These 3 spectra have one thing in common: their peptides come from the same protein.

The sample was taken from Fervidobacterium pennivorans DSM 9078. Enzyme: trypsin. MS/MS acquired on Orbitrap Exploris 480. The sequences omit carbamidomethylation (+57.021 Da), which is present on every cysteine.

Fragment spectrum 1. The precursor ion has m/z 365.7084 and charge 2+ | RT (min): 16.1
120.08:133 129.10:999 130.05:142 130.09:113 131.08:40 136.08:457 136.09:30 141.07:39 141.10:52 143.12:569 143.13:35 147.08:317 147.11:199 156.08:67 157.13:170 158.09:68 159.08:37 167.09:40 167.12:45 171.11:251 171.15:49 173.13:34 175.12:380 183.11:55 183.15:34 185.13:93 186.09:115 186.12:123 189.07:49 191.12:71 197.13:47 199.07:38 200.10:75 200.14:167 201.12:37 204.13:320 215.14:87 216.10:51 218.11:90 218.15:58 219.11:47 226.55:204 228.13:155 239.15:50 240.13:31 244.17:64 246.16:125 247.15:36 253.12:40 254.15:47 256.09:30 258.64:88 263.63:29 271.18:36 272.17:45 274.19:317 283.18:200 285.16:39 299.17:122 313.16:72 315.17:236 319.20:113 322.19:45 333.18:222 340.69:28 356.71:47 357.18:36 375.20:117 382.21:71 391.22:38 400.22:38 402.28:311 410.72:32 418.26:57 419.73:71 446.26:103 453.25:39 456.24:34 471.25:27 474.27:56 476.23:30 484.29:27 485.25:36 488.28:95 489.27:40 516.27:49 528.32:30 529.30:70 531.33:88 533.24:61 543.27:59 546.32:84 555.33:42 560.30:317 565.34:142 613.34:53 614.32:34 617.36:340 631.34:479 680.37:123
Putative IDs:
1. VANIEGK (0.99)
Matched peaks:
147.11,y1
204.13,y2
333.18,y3
446.26,y4
560.30,y5
631.34,y6
171.11,b2
285.16,b3
129.10,y1-H2O
130.09,y1-NH3
186.12,y2-H2O
315.17,y3-H2O
543.27,y5-NH3
143.12,a2
299.17,internal ANI
Another precursor seems to contribute: KMGTDYKVR, charge 3, m/z 366.53; its peaks: y1 175.12, y2 274.19, y3 402.28, b5 533.24, y4 565.34, y5 680.37

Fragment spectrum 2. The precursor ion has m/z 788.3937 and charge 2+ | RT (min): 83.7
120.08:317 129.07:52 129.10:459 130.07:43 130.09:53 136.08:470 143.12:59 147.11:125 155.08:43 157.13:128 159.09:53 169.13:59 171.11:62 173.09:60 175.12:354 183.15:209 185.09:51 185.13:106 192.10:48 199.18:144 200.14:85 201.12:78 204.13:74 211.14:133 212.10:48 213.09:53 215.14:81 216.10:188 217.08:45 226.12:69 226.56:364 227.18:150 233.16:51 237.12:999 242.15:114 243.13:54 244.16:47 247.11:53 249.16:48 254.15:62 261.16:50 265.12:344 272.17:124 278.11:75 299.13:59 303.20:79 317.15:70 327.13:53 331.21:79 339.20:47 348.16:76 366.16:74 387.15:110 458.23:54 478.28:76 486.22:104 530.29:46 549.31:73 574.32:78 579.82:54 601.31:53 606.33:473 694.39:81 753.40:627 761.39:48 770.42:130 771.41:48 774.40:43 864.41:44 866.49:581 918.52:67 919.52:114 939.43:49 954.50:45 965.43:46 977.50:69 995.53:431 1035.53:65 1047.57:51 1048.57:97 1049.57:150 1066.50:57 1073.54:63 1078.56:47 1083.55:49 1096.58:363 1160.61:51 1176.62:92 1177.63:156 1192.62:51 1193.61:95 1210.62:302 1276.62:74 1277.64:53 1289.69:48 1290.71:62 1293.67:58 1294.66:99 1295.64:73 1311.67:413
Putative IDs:
1. TYTNTELFGAFGVR (0.99)
Matched peaks:
175.12,y1
331.21,y3
478.28,y4
549.31,y5
606.33,y6
753.40,y7
866.49,y8
995.53,y9
1096.58,y10
1210.62,y11
1311.67,y12
265.12,b2
366.16,b3
1078.56,y10-H2O
1293.67,y12-H2O
247.11,b2-H2O
348.16,b3-H2O
237.12,a2
129.07,internal GA
215.14,internal EL-CO
216.10,internal TN
233.16,internal LF-CO
243.13,internal EL
261.16,internal LF
299.13,internal TNT-H2O
317.15,internal TNT
120.08,imm. F
136.08,imm. Y

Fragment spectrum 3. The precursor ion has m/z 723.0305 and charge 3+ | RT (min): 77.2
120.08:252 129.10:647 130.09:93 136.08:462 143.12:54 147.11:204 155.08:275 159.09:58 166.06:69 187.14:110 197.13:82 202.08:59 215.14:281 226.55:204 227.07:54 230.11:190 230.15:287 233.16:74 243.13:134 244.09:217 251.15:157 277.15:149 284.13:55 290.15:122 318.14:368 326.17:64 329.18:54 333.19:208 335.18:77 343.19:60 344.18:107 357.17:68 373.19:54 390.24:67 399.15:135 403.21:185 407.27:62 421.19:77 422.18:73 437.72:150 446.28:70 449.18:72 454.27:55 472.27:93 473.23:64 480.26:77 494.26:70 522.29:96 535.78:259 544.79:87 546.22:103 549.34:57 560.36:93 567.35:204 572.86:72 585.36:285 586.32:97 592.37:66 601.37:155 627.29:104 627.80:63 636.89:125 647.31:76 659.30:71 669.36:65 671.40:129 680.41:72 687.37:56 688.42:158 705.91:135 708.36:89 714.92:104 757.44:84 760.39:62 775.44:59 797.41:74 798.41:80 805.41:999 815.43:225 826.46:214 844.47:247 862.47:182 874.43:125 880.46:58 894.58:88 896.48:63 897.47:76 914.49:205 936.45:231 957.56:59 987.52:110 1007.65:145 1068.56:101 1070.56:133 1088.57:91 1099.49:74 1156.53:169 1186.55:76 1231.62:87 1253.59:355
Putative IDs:
1. DKTQITQVPGYMPADDFLK (0.99)
Matched peaks:
147.11,y1
407.27,y3
522.29,y4
708.36,y6
805.41,y7
403.21,y7 2+
936.45,y8
1099.49,y9
1156.53,y10
1253.59,y11
627.29,y11 2+
473.23,b4
586.32,b5
687.37,b6
344.18,b6 2+
815.43,b7
914.49,b8
1068.56,b10
1231.62,b11
129.10,y1-H2O
130.09,y1-NH3
390.24,y3-NH3
669.36,b6-H2O
335.18,b6-H2O 2+
797.41,b7-H2O
798.41,b7-NH3
896.48,b8-H2O
897.47,b8-NH3
284.13,internal PAD
318.14,internal PGY
329.18,internal TQV
399.15,internal PADD
449.18,internal PGYM
546.22,internal PADDF
120.08,imm. F
136.08,imm. Y

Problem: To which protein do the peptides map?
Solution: Thioredoxin-related protein (Ferpe_1183, H9UCN3).

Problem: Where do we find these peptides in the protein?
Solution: VANIEGK (40-46), TYTNTELFGAFGVR (99-112), DKTQITQVPGYMPADDFLK (122-140).

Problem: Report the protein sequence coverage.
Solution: Sequence coverage is 17% (40 of 232 residues).